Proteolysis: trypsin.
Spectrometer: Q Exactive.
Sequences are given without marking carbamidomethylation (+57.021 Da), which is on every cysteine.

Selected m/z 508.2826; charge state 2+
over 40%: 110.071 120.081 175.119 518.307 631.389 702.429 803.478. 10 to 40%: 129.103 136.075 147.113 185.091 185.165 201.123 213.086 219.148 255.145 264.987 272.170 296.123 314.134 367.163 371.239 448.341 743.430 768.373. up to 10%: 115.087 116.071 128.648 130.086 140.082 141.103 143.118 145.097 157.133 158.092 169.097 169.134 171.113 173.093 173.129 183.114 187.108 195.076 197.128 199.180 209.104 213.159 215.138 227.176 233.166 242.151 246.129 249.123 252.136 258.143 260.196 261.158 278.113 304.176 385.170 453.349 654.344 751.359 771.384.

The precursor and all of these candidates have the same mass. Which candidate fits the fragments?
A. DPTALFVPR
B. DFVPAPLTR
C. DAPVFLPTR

A.

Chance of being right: 0.99
Peak identities: {"120.081": "immonium F", "145.097": "int(TA-CO)", "158.092": "y1-NH3", "169.134": "int(VP-CO)", "173.093": "int(TA)", "175.119": "y1", "185.091": "a2", "195.076": "b2-H2O", "197.128": "int(VP)", "213.086": "b2", "233.166": "int(LF-CO)", "255.145": "y2-NH3", "261.158": "int(LF)", "272.170": "y2", "296.123": "b3-H2O", "314.134": "b3", "367.163": "b4-H2O", "371.239": "y3", "385.170": "b4", "518.307": "y4", "631.389": "y5", "702.429": "y6", "803.478": "y7"}